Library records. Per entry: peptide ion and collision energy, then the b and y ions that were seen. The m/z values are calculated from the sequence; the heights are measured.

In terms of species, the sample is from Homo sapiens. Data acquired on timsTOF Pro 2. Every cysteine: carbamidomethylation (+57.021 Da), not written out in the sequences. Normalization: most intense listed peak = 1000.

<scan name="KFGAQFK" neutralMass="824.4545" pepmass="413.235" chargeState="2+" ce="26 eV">
<mz>276.171 294.181 404.229 532.288 422.240 679.356 697.367 550.298 333.192</mz>
<intensity>1000 957 872 410 342 325 265 222 197</intensity>
<ann>"b2" "y2" "b4" "b5" "y3" "b6" "y6" "y5" "b3"</ann>
</scan>

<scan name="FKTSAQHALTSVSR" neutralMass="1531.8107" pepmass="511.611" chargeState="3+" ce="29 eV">
<mz>629.331 578.807 662.383 549.299 535.291 499.773 733.420 436.225 276.171 377.218 448.251 535.287 435.743 693.378 998.538 663.346 870.479 1069.575</mz>
<intensity>1000 500 450 385 315 275 275 210 170 145 145 140 130 110 110 60 55 55</intensity>
<ann>"y12 2+" "y11 2+" "y6" "y5" "y10 2+" "y9 2+" "y7" "b8 2+" "b2" "b3" "y4" "b5" "y8 2+" "y13 2+" "y9" "b6" "y8" "y10"</ann>
</scan>

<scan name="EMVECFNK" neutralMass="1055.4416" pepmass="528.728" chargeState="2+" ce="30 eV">
<mz>568.255 796.366 697.297 261.156 408.224 927.406 261.090</mz>
<intensity>1000 1000 972 708 639 514 389</intensity>
<ann>"y4" "y6" "y5" "y2" "y3" "y7" "b2"</ann>
</scan>

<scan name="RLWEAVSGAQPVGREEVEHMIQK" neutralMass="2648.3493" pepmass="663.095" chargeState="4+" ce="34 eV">
<mz>755.420 585.314 947.976 656.352 776.401 519.296 997.508 456.272 656.355 970.510 842.452</mz>
<intensity>1000 633 600 550 483 383 350 217 183 183 167</intensity>
<ann>"b6" "b4" "y17 2+" "b5" "y13 2+" "y4" "y18 2+" "b3" "y5" "b9" "b7"</ann>
</scan>

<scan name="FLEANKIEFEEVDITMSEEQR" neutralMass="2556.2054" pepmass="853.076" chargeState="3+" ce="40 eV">
<mz>432.220 648.295 261.160 1149.034 993.467 546.790 561.263 1449.726 1221.615 880.383 611.311 1336.605 675.832 1108.494 461.239 1350.658 703.377 733.327 303.178 1092.572 1564.753 725.367 1207.562 779.335 1084.512 575.282 1063.504 945.504 782.880 816.461</mz>
<intensity>1000 982 895 877 860 728 588 562 465 447 421 421 412 386 377 368 342 342 324 324 290 263 263 254 254 211 193 105 96 96</intensity>
<ann>"y3" "y5" "b2" "y19 2+" "y8" "b9 2+" "y4" "b12" "b10" "y7" "b10 2+" "y11" "b11 2+" "y9" "b4" "b11" "b6" "y12 2+" "y2" "b9" "b13" "b12 2+" "y10" "y6" "y18 2+" "b5" "b18 2+" "b8" "b13 2+" "b7"</ann>
</scan>

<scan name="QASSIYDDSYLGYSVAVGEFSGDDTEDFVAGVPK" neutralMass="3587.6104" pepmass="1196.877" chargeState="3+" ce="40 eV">
<mz>471.293 570.361 970.450 792.365 343.234 934.931 1292.600 1550.665 400.255 1230.084 1436.654 1649.733 244.166 832.456 880.368 1349.622 1130.464 1243.548 1463.633</mz>
<intensity>1000 883 833 817 783 750 667 483 467 450 400 383 250 217 183 183 167 167 167</intensity>
<ann>"y5" "y6" "y19 2+" "y15 2+" "y3" "y18 2+" "y12" "b14" "y4" "y24 2+" "y14" "b15" "y2" "y8" "b8" "y13" "b10" "b11" "b13"</ann>
</scan>

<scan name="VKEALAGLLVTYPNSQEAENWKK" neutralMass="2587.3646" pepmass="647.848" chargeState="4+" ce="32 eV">
<mz>575.330 665.823 669.393 895.561 612.372 1119.543 904.452 847.413 704.373 747.355 541.334 797.878 461.287 617.297 560.275 994.630 903.955 428.250 1233.586 1330.639 782.477 448.284</mz>
<intensity>1000 973 854 707 693 680 600 586 573 573 467 467 347 347 333 333 293 280 280 280 227 160</intensity>
<ann>"y4" "y11 2+" "b7" "b9" "b6" "y9" "y7" "y14 2+" "y5" "y12 2+" "b5" "y13 2+" "y3" "y10 2+" "y9 2+" "b10" "y15 2+" "b4" "y10" "y11" "b8" "b9 2+"</ann>
</scan>

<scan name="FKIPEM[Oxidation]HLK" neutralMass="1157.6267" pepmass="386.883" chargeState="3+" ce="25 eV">
<mz>544.291 385.697 397.256 673.334 260.197 486.307 899.444 615.350 276.171 883.471 770.387</mz>
<intensity>1000 889 667 605 593 407 346 321 296 296 136</intensity>
<ann>"y4" "y6 2+" "y3" "y5" "y2" "b4" "b7" "b5" "b2" "y7" "y6"</ann>
</scan>

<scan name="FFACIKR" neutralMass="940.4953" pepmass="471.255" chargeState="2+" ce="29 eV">
<mz>647.366 576.329 794.434 295.144 416.298 303.214 366.181</mz>
<intensity>1000 524 328 319 265 191 108</intensity>
<ann>"y5" "y4" "y6" "b2" "y3" "y2" "b3"</ann>
</scan>

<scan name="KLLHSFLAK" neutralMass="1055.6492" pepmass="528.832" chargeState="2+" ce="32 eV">
<mz>331.234 702.393 565.334 478.302 355.270 726.430 928.561 839.514 579.361 492.329 242.186 815.477 910.551</mz>
<intensity>1000 816 771 661 615 560 514 486 330 275 248 229 229</intensity>
<ann>"y3" "y6" "y5" "y4" "b3" "b6" "y8" "b7" "b5" "b4" "b2" "y7" "b8"</ann>
</scan>

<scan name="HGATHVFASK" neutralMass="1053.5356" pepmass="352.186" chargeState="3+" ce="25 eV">
<mz>452.250 504.231 367.172 305.182 195.088</mz>
<intensity>1000 979 699 656 118</intensity>
<ann>"y4" "b5" "b4" "y3" "b2"</ann>
</scan>